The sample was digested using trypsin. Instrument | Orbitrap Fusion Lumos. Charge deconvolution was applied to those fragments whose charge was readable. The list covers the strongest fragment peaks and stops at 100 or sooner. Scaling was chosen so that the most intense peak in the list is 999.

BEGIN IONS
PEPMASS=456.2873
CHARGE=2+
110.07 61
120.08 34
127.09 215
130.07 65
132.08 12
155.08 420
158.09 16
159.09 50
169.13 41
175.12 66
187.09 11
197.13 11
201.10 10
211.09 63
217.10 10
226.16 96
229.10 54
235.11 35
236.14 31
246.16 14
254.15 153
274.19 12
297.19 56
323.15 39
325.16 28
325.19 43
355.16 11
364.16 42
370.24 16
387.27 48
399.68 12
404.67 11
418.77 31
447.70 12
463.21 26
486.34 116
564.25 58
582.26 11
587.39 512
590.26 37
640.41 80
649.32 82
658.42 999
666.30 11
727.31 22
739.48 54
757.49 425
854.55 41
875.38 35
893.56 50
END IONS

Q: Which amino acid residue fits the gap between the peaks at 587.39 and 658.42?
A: Here the gap is 71.03, a match for alanine (A) with its residue mass of 71.04.

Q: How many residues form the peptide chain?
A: Length: 9 residues.

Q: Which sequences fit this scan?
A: GPVATVLVR (confident, 99%)

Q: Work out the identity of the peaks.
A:
mz,ion
127.09,a2
155.08,b2
158.09,y1-NH3
169.13,int(PV-CO)
175.12,y1
197.13,int(PV)
226.16,a3
236.14,b3-H2O
254.15,b3
274.19,y2
297.19,a4
325.19,b4
370.24,y3-NH3
387.27,y3
418.77,y8-H2O++
486.34,y4
587.39,y5
640.41,y6-H2O
658.42,y6
739.48,y7-H2O
757.49,y7
854.55,y8

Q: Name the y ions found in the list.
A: y1, y2, y3, y4, y5, y6, y7 and y8.

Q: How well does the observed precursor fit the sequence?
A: The calculated m/z equals 456.2873; accordingly, the error equals +0.1 ppm.

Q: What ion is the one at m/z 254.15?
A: mz=254.15; ion=b3; description=the first 3 residues (GPV), charge 1+

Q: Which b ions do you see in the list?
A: b2, b3 and b4.